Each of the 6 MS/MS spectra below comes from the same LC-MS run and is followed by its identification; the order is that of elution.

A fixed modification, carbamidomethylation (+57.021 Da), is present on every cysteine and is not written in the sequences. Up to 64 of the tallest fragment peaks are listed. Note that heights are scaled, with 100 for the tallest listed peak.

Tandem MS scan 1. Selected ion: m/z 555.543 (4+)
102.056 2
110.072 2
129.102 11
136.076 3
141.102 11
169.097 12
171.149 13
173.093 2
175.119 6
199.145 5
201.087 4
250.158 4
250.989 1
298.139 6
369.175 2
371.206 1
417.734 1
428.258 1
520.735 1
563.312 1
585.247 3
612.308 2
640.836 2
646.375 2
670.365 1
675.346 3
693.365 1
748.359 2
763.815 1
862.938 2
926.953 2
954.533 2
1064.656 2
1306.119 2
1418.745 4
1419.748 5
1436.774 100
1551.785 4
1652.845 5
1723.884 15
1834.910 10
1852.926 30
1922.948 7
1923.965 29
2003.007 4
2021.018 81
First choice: VVPAEATDPVEQRAQEAPRR, probability 0.99
Chemical formula: C93H155N31O32
Intensity explained: 88%
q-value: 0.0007
Source protein: Cholecystokinin (Cck, P09240)
Fragment matches: 1436.77 y12, 2021.02 y18, 1852.93 y16, 1923.97 y17, 1723.88 y15, 171.15 a2, 169.10 int PA, 141.10 int PA-28, 1834.91 y16-18, 175.12 y1, 298.14 int PAE, 199.15 b2, 1652.85 y14, 1419.75 y12-17, 250.16 y4(2+), 1551.79 y13, 201.09 int AE, 1418.75 y12-18, 2003.01 y18-18, 585.25 int PAEATD, 173.09 int AT, 612.31 y10-17(2+), 102.06 immonium E, 369.18 int PAEA, 670.37 y11(2+), 371.21 y9(3+)

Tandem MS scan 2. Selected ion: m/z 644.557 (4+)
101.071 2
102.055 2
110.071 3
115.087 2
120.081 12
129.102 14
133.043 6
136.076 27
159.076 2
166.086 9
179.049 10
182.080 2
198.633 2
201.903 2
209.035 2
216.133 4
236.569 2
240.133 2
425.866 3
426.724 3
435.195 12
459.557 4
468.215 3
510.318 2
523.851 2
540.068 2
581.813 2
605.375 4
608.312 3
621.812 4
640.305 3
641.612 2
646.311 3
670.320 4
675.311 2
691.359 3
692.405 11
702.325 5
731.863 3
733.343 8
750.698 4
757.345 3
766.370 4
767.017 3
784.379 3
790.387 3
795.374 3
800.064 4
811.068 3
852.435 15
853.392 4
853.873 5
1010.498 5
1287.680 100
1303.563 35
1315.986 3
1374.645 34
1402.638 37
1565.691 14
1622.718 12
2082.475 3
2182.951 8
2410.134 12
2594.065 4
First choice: CRKGGCNRGEQVYGTCSGRLLF, probability 0.90
Chemical formula: C105H171N37O33S3
Intensity explained: 53%
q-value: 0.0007
Source protein: Alpha-defensin 20 (Defa20, Q45VN2)
Fragment matches: 1402.64 b12, 1303.56 b11, 1374.65 a12, 136.08 immonium Y, 852.44 y7, 1565.69 b13, 435.20 b11(3+), 2410.13 b21, 1622.72 b14, 120.08 immonium F, 692.41 y6, 166.09 y1, 133.04 a1, 1010.50 y9, 853.87 b15-17(2+), 853.39 b15-18(2+), 605.38 y5, 426.72 y7(2+), 640.31 precursor-17(4+), 468.22 b12(3+), 102.06 immonium E, 101.07 immonium Q, 159.08 b2(2+)

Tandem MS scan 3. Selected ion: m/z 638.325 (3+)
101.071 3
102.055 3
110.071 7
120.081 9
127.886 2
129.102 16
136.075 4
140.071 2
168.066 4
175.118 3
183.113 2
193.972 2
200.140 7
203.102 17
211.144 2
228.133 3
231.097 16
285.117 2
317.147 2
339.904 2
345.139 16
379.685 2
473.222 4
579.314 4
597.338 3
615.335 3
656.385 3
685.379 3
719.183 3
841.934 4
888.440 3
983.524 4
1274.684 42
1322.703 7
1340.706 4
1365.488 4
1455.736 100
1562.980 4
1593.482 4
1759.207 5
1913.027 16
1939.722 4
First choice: TENIPENSLARSKPLED, probability 0.90
Chemical formula: C80H133N23O31
Intensity explained: 49%
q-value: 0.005
Source protein: Secretin (Sct, Q08535)
Fragment matches: 1455.74 y13, 203.10 a2, 345.14 b3, 231.10 b2, 200.14 int NI-28, 473.22 y4, 841.93 y15(2+), 228.13 int NI, 102.06 immonium E, 317.15 a3, 211.14 int IP

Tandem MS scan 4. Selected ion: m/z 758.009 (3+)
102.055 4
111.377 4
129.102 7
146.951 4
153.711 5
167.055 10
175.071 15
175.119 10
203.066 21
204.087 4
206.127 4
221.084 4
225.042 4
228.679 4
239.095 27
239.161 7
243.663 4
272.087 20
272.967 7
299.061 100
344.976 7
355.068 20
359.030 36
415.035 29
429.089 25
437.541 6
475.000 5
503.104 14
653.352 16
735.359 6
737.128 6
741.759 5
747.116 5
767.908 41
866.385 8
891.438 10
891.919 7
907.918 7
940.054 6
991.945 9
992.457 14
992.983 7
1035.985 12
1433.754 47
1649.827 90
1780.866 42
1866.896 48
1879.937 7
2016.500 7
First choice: DSSDSMDTGAGSIREAGGAFGKR, probability 0.90
Chemical formula: C90H146N30O37S
Intensity explained: 38%
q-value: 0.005
Source protein: ATPase inhibitor, mitochondrial (Atp5if1, O35143)
Fragment matches: 1649.83 y17, 1433.75 y15, 1780.87 y18, 767.91 y16(2+), 203.07 b2, 272.09 b3-18, 653.35 y13(2+), 175.07 a2, 175.12 y1, 102.06 immonium E

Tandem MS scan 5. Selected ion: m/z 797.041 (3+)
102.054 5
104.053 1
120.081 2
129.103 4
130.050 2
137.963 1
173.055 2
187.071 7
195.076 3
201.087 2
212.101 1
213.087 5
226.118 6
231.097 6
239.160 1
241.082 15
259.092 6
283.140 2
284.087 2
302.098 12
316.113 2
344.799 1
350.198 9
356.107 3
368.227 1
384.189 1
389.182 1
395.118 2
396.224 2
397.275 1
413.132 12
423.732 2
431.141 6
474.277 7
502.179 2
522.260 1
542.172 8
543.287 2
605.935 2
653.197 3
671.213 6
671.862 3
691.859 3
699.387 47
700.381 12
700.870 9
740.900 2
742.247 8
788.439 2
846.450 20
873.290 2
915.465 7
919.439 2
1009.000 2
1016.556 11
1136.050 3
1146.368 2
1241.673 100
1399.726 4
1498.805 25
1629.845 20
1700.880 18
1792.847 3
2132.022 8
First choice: EEDGEEAMVGTPQGLFPQGGKGR, probability 0.99
Chemical formula: C100H157N29O37S
Intensity explained: 87%
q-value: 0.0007
Source protein: Chromogranin-A (Chga, P26339)
Fragment matches: 1241.67 y12, 699.39 y7, 1498.81 y15, 1629.85 y16, 846.45 y8, 1700.88 y17, 241.08 b2-18, 700.38 y14(2+), 302.10 int EDG, 413.13 b4-18, 1016.56 y10, 350.20 y7(2+), 542.17 b5-18, 742.25 b7-18, 474.28 y5, 187.07 int GE, 915.47 y18(2+), 259.09 b2, 226.12 int PQ, 671.21 b6-18, 431.14 b4, 231.10 a2, 102.05 a1, 1399.73 y14, 671.86 y13(2+), 356.11 b3-18, 691.86 y14-17(2+), 873.29 b8-18, 396.22 int PQGL, 423.73 y8(2+), 120.08 immonium F, 316.11 int GEE, 284.09 int EDG-18, 201.09 int EA, 173.06 int DG, 740.90 y15-18(2+), 543.29 int PQGLF, 283.14 int PQG, 384.19 int GTPQ, 389.18 int MVGT, 104.05 immonium M

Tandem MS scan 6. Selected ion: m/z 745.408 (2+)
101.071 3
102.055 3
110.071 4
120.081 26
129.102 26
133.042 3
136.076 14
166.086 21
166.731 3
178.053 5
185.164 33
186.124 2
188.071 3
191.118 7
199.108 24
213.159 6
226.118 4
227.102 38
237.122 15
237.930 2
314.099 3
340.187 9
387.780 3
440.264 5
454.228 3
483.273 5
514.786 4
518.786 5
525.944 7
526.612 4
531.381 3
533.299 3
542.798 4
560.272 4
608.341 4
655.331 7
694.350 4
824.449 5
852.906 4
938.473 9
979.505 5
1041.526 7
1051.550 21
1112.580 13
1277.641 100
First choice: VIPELNGKLTGMAF, probability 0.90
Chemical formula: C68H112N16O19S
Intensity explained: 64%
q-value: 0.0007
Fragment matches: 1277.64 y12, 227.10 int PE, 185.16 a2, 120.08 immonium F, 199.11 int PE-28, 166.09 y1, 1051.55 y10, 237.12 y2, 340.19 int IPE, 938.47 y9, 213.16 b2, 454.23 int PELN, 102.06 immonium E, 186.12 int GK

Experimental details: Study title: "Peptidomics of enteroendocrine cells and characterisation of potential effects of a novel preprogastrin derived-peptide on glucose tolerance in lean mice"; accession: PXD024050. Source organism: Mus musculus. Proteolytic digestion was not part of the sample preparation. Source instrument: Q Exactive.